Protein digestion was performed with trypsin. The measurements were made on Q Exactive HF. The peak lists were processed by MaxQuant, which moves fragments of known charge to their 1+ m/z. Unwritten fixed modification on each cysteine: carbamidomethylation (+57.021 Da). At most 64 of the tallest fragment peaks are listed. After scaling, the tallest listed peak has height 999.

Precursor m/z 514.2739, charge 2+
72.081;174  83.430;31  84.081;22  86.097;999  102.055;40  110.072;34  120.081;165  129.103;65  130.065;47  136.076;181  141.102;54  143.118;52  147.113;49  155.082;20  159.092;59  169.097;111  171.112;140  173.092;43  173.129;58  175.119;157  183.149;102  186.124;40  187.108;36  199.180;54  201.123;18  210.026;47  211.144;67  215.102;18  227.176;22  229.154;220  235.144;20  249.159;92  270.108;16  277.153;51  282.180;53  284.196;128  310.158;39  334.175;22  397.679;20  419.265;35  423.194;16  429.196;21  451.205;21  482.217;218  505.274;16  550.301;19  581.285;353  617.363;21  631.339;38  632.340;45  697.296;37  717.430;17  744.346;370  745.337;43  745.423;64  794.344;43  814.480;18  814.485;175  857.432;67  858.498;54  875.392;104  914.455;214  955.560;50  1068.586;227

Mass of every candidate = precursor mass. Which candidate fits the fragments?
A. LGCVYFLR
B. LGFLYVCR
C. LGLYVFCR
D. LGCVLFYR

LGLYVFCR, candidate C.

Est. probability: 99%
Assigned peaks: 72.081 imm(V), 86.097 imm(L/I), 120.081 imm(F), 136.076 imm(Y), 143.118 a2, 171.112 b2, 175.119 y1, 249.159 LY-CO internal, 277.153 LY internal, 284.196 b3, 334.175 GLY internal, 482.217 y3, 581.285 y4, 744.346 y5, 857.432 y6, 914.455 y7